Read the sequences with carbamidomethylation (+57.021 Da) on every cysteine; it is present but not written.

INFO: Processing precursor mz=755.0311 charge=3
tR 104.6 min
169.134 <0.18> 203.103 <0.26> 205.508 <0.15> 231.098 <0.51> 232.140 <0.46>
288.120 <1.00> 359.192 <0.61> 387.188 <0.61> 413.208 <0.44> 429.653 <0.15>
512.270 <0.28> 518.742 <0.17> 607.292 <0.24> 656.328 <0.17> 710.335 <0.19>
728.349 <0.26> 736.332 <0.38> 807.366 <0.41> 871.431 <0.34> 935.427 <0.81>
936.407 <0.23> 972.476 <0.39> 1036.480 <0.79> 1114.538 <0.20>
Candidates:
1. TEGVPVTDVSEITGAAEM(ox)LDGR [high, 90%]
PTMs: oxidation on M18
Theoretical neutral mass: 2262.0686 Da
Precursor mass error: +1.3 ppm
Protein match: Bifunctional purine biosynthesis protein ATIC (BV898_04628, A0A1W0X1R4)
Species: Hypsibius exemplaris
Observed mass: 2262.071 Da
Stretches of unproven order: T1-E2, P5-E11, G14-A15, M18-D20, G21-R22
Fragment assignments: b3 = 288.120 | y9 = 935.427 | y10 = 1036.480 | b4 = 387.188 | a4 = 359.192 | b2 = 231.098 | y2 = 232.140 | int PVTD = 413.208 | y7 = 807.366 | y10-CH4SO = 972.476 | y6 = 736.332 | y9-CH4SO = 871.431 | int PVTDV = 512.270 | a2 = 203.103 | y5 = 607.292 | b11 = 1114.538 | y10++ = 518.742

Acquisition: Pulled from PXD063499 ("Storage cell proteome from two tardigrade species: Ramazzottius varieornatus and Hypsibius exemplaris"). The study covers Ramazzottius varieornatus and Hypsibius exemplaris. Digestion: trypsin. Instrument and fragmentation method: Orbitrap Exploris 480, HCD.